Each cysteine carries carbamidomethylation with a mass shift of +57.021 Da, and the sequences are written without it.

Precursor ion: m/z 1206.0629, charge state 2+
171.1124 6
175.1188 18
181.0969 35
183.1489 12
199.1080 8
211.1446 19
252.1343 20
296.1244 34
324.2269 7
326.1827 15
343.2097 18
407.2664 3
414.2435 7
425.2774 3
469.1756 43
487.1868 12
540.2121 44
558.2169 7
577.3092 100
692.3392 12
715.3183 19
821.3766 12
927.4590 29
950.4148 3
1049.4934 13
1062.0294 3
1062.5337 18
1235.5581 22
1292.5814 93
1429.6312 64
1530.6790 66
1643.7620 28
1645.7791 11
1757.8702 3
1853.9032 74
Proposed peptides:
1) [Acetyl]-MDPTAPLLTHGGEVEEDYAPAR - 99%
Elemental formula: C104H159N27O37S | Calculated monoisotopic mass: 2410.1111 Da | Precursor mass error: +0.1 ppm | Cleavages seen: 16 of 21 | Source protein: Protein DETOXIFICATION 35 (DTX35, F4JTB3) | Location: 1-22 | Stretches of unproven order: M1-D2, P3-T4, P6-L7, G12-E13, P20-A21
Annotated peaks:
m/z 171.1124: int(PT-28)
m/z 175.1188: y1
m/z 181.0969: int(PT-18)
m/z 183.1489: int(PL-28)
m/z 199.1080: int(PT)
m/z 211.1446: int(PL)
m/z 324.2269: int(PLL)
m/z 326.1827: y3-17
m/z 343.2097: y3
m/z 414.2435: y4
m/z 425.2774: int(PLLT)
m/z 469.1756: b4-18
m/z 487.1868: b4
m/z 540.2121: b5-18
m/z 558.2169: b5
m/z 577.3092: y5
m/z 692.3392: y6
m/z 715.3183: y13^2
m/z 821.3766: y7
m/z 927.4590: y17^2
m/z 950.4148: y8
m/z 1049.4934: y9
m/z 1062.0294: y20^2
m/z 1235.5581: y11
m/z 1292.5814: y12
m/z 1429.6312: y13
m/z 1530.6790: y14
m/z 1643.7620: y15
m/z 1853.9032: y17

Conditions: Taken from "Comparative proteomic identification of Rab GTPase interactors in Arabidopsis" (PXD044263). The sample was sourced from Arabidopsis thaliana. Conditions of this sample: strain: Col-0; material: roots; treatment: naphthyl acetic acid; dose: 5 µM; time: 3 days after treatment (17 days growth); medium: 0.3x Murashige and Skoog, 1% sucrose, liquid; extract: anti-GFP co-immunoprecipitation of crosslinked microsomes. Digestion was done with trypsin. Measurements were performed with Q Exactive as the instrument.